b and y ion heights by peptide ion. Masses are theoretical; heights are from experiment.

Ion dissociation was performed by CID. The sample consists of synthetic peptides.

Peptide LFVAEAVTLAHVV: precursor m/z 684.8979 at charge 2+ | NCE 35
217.15 [5.0] = y2
261.16 [9.0] = b2
354.21 [17.0] = y3
360.23 [7.0] = b3
369.73 [2.0] = y7^2+
425.25 [19.0] = y4
431.27 [4.0] = b4
538.33 [25.0] = y5
554.82 [3.0] = y11^2+
560.31 [8.0] = b5
576.82 [100.0] = b11^2+
626.36 [45.0] = b12^2+
628.36 [5.0] = y12^2+
631.34 [18.0] = b6
639.38 [38.0] = y6
730.41 [24.0] = b7
738.45 [20.0] = y7
809.49 [18.0] = y8
831.46 [15.0] = b8
938.53 [13.0] = y9
944.55 [13.0] = b9
1009.57 [18.0] = y10
1015.58 [18.0] = b10
1108.64 [15.0] = y11
1152.64 [30.0] = b11
1251.71 [3.0] = b12

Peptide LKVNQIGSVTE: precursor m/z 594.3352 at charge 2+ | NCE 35
242.19 [12.3] = b2
249.11 [61.4] = y2
341.25 [5.3] = b3
348.18 [5.3] = y3
420.75 [1.8] = b8^2+
435.21 [7.0] = y4
455.30 [12.3] = b4
470.28 [7.0] = b9^2+
492.23 [47.4] = y5
520.81 [73.7] = b10^2+
537.79 [10.5] = y10^2+
583.36 [31.6] = b5
605.31 [33.3] = y6
696.44 [91.2] = b6
733.37 [12.3] = y7
753.46 [26.3] = b7
840.49 [19.3] = b8
847.42 [8.8] = y8
939.56 [100.0] = b9
946.48 [26.3] = y9
1040.61 [35.1] = b10

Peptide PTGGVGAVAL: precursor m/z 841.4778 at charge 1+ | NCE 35
313.15 [4.0] = b4
412.22 [22.0] = b5
469.24 [5.0] = b6
529.33 [1.0] = y6
540.28 [45.0] = b7
586.36 [2.0] = y7
639.35 [100.0] = b8
643.38 [9.0] = y8
710.38 [90.0] = b9
744.43 [2.0] = y9

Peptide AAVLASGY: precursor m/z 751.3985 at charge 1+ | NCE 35
239.10 [4.0] = y2
242.15 [8.0] = b3
326.13 [8.0] = y3
355.23 [29.0] = b4
397.17 [20.0] = y4
426.27 [84.0] = b5
510.26 [50.0] = y5
513.30 [74.0] = b6
570.32 [100.0] = b7
609.32 [22.0] = y6

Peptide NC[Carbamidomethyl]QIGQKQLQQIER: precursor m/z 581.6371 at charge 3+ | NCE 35
175.12 [2.0] = y1
275.08 [18.0] = b2
304.16 [5.0] = y2
337.19 [3.0] = y5^2+
393.73 [3.0] = y6^2+
403.14 [17.0] = b3
415.20 [2.0] = b7^2+
417.25 [10.0] = y3
457.76 [2.0] = y7^2+
479.23 [16.0] = b8^2+
516.22 [22.0] = b4
521.80 [25.0] = y8^2+
535.77 [22.0] = b9^2+
545.30 [22.0] = y4
573.24 [18.0] = b5
599.80 [7.0] = b10^2+
614.34 [100.0] = y10^2+
663.83 [6.0] = b11^2+
670.89 [54.0] = y11^2+
673.36 [36.0] = y5
701.30 [6.0] = b6
720.37 [6.0] = b12^2+
734.92 [82.0] = y12^2+
784.90 [6.0] = b13^2+
786.45 [14.0] = y6
814.93 [7.0] = y13^2+
829.40 [4.0] = b7
914.51 [3.0] = y7
957.46 [2.0] = b8
1070.54 [3.0] = b9

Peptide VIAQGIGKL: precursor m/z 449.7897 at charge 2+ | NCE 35
132.10 [3.0] = y1
213.16 [31.0] = b2
260.20 [3.0] = y2
284.20 [5.0] = b3
317.22 [13.0] = y3
343.71 [4.0] = y7^2+
384.24 [20.0] = b8^2+
400.26 [2.0] = y8^2+
412.26 [9.0] = b4
430.30 [3.0] = y4
469.28 [2.0] = b5
487.32 [13.0] = y5
582.36 [24.0] = b6
615.38 [8.0] = y6
639.38 [5.0] = b7
686.42 [100.0] = y7
767.48 [22.0] = b8
799.50 [3.0] = y8

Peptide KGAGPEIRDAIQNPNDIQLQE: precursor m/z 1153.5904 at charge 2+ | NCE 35
389.20 [6.0] = y3
517.26 [8.4] = y4
540.28 [10.8] = b6
554.81 [3.6] = b11^2+
630.35 [12.0] = y5
653.36 [7.2] = b7
675.86 [2.4] = b13^2+
745.37 [1.2] = y6
781.41 [6.0] = b15^2+
809.46 [19.3] = b8
827.41 [6.0] = y14^2+
838.92 [30.1] = b16^2+
859.42 [3.6] = y7
895.46 [38.5] = b17^2+
924.49 [74.7] = b9
956.47 [65.0] = y8
959.49 [34.9] = b18^2+
995.53 [14.5] = b10
997.00 [8.4] = y17^2+
1016.03 [41.0] = b19^2+
1025.51 [6.0] = y18^2+
1061.03 [6.0] = y19^2+
1070.51 [22.9] = y9
1080.06 [47.0] = b20^2+
1089.54 [38.5] = y20^2+
1108.61 [55.4] = b11
1198.57 [10.8] = y10
1236.67 [65.0] = b12
1311.65 [3.6] = y11
1350.71 [100.0] = b13
1382.69 [14.5] = y12
1447.77 [4.8] = b14
1561.81 [9.6] = b15
1653.82 [9.6] = y14
1676.84 [66.3] = b16
1766.90 [15.7] = y15
1789.92 [24.1] = b17
1917.98 [3.6] = b18
1993.00 [2.4] = y17

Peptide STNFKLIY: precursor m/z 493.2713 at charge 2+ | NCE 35
182.08 [41.0] = y1
189.09 [8.0] = b2
295.17 [6.0] = y2
303.13 [3.0] = b3
342.21 [2.0] = y5^2+
346.19 [1.0] = b6^2+
399.23 [6.0] = y6^2+
402.73 [10.0] = b7^2+
408.25 [3.0] = y3
450.20 [8.0] = b4
536.34 [6.0] = y4
578.29 [2.0] = b5
683.41 [9.0] = y5
691.38 [9.0] = b6
797.46 [28.0] = y6
804.46 [100.0] = b7

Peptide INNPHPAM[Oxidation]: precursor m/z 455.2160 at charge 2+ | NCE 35
166.05 [15.0] = y1
228.13 [79.0] = b2
236.10 [2.0] = y4^2+
334.14 [34.0] = y3
342.18 [34.0] = b3
372.69 [4.0] = b7^2+
398.67 [7.0] = y7^2+
439.23 [8.0] = b4
471.20 [28.0] = y4
568.25 [87.0] = y5
576.29 [28.0] = b5
682.30 [100.0] = y6
744.38 [18.0] = b7
796.34 [22.0] = y7

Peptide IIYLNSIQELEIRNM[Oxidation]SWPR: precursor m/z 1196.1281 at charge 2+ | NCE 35
390.24 [5.7] = b3
458.25 [7.6] = y3
503.32 [3.8] = b4
545.28 [5.7] = y4
617.37 [1.9] = b5
659.34 [7.6] = y10^2+
692.32 [3.8] = y5
704.40 [5.7] = b6
806.36 [15.1] = y6
844.43 [7.6] = y13^2+
850.47 [3.8] = b14^2+
887.95 [11.3] = y14^2+
944.97 [5.7] = y15^2+
945.54 [22.6] = b8
962.46 [3.8] = y7
967.51 [3.8] = b16^2+
1001.51 [7.6] = y16^2+
1060.55 [3.8] = b17^2+
1074.58 [13.2] = b9
1075.55 [52.8] = y8
1083.04 [9.4] = y17^2+
1109.07 [3.8] = b18^2+
1139.59 [5.7] = y18^2+
1187.67 [100.0] = b10
1204.59 [3.8] = y9
1316.71 [11.3] = b11
1317.67 [22.6] = y10
1429.79 [11.3] = b12
1446.72 [3.8] = y11
1574.77 [3.8] = y12
1585.89 [20.8] = b13
1699.94 [9.4] = b14
1846.97 [5.7] = b15
1934.01 [3.8] = b16

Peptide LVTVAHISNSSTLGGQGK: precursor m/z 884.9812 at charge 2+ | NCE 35
314.21 [3.0] = b3
389.21 [5.0] = y4
413.28 [2.0] = b4
446.24 [17.0] = y5
484.31 [2.0] = b5
559.32 [9.0] = y6
621.37 [25.0] = b6
643.33 [13.0] = y13^2+
660.37 [6.0] = y7
662.37 [2.0] = b13^2+
678.85 [11.0] = y14^2+
690.88 [1.0] = b14^2+
719.39 [2.0] = b15^2+
728.38 [11.0] = y15^2+
734.46 [48.0] = b7
747.40 [11.0] = y8
778.90 [34.0] = y16^2+
811.93 [4.0] = b17^2+
821.49 [14.0] = b8
828.44 [7.0] = y17^2+
834.43 [13.0] = y9
935.53 [6.0] = b9
948.47 [17.0] = y10
1022.56 [6.0] = b10
1035.51 [100.0] = y11
1109.59 [2.0] = b11
1148.59 [48.0] = y12
1210.64 [5.0] = b12
1285.65 [47.0] = y13
1323.73 [12.0] = b13
1356.69 [24.0] = y14
1380.75 [6.0] = b14
1437.77 [3.0] = b15
1455.76 [2.0] = y15
1556.80 [2.0] = y16
1565.83 [7.0] = b16
1622.85 [2.0] = b17

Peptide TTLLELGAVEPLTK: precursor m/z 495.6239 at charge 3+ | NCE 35
203.10 [33.3] = b2
229.65 [11.1] = y4^2+
294.17 [5.6] = y5^2+
343.71 [33.3] = y6^2+
379.23 [22.2] = y7^2+
407.74 [38.9] = y8^2+
429.27 [11.1] = b4
458.30 [72.2] = y4
464.28 [16.7] = y9^2+
528.80 [5.6] = y10^2+
558.31 [33.3] = b5
585.34 [16.7] = y11^2+
587.34 [100.0] = y5
641.88 [77.7] = y12^2+
671.40 [16.7] = b6
686.41 [83.3] = y6
692.41 [11.1] = y13^2+
728.42 [44.4] = b7
757.45 [16.7] = y7
799.46 [77.7] = b8
814.47 [16.7] = y8
898.52 [5.6] = b9

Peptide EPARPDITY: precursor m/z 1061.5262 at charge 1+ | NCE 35
454.24 [3.0] = b4
551.29 [2.0] = b5
608.29 [2.0] = y5
666.32 [33.0] = b6
764.39 [3.0] = y6
779.40 [9.0] = b7
835.43 [9.0] = y7
880.45 [11.0] = b8
932.48 [100.0] = y8

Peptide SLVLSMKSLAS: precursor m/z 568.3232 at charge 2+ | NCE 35
177.09 [6.3] = y2
201.12 [21.1] = b2
300.19 [44.2] = b3
377.20 [5.3] = y4
413.28 [26.3] = b4
423.74 [2.1] = b8^2+
468.27 [20.0] = y9^2+
480.28 [9.5] = b9^2+
500.31 [23.2] = b5
505.30 [21.1] = y5
515.80 [100.0] = b10^2+
524.81 [3.2] = y10^2+
631.35 [13.7] = b6
636.34 [31.6] = y6
723.37 [80.0] = y7
759.44 [10.5] = b7
836.45 [65.3] = y8
846.48 [6.3] = b8
935.52 [29.5] = y9
959.56 [47.4] = b9
1030.60 [31.6] = b10